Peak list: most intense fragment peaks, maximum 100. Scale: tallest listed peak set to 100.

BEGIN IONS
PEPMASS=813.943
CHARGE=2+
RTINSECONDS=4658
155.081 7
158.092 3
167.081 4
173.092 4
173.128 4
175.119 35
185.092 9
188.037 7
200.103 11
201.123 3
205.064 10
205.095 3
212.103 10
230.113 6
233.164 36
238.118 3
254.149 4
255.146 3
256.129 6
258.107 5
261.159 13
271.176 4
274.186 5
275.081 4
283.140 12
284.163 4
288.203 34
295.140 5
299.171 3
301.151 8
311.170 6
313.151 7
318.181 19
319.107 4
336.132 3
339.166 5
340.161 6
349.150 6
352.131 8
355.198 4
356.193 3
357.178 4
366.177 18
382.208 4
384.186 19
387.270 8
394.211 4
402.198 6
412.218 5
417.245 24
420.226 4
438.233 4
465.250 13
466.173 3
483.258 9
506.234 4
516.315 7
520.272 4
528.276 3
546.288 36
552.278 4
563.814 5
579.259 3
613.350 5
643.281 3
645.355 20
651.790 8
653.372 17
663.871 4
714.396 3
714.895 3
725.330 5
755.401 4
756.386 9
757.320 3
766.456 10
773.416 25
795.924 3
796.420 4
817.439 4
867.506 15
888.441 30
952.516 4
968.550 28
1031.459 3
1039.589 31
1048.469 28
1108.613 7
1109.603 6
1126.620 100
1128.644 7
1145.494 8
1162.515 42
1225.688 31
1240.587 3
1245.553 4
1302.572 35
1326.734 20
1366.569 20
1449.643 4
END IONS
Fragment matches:
175.12,y1
274.19,y2
387.27,y3
516.32,y4
653.37,y5
766.46,y6
867.51,y7
968.55,y8
1039.59,y9
1126.62,y10
563.81,y10^2
1225.69,y11
613.35,y11^2
1326.73,y12
663.87,y12^2
714.40,y13^2
200.10,b3
301.15,b4
402.20,b5
158.09,y1-NH3
1108.61,y10-H2O
1109.60,y10-NH3
283.14,b4-H2O
384.19,b5-H2O
483.26,b6-H2O
212.10,GAT-H2O internal
230.11,GAT internal
714.90,y13^2 isotope
Interpretation: AGATTVSATTLHEIVR
Assignment confidence: 99%
Modified residues: none
Monoisotopic mass: 1625.8737 Da
Residues the ladder does not order: A1-A3

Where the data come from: The study covers Alteromonas macleodii and Ruegeria pomeroyi DSS-3. Recorded for this sample: strain: DSS-3; material: cells; medium: acetate. Enzyme: trypsin. Data acquired on Orbitrap Fusion.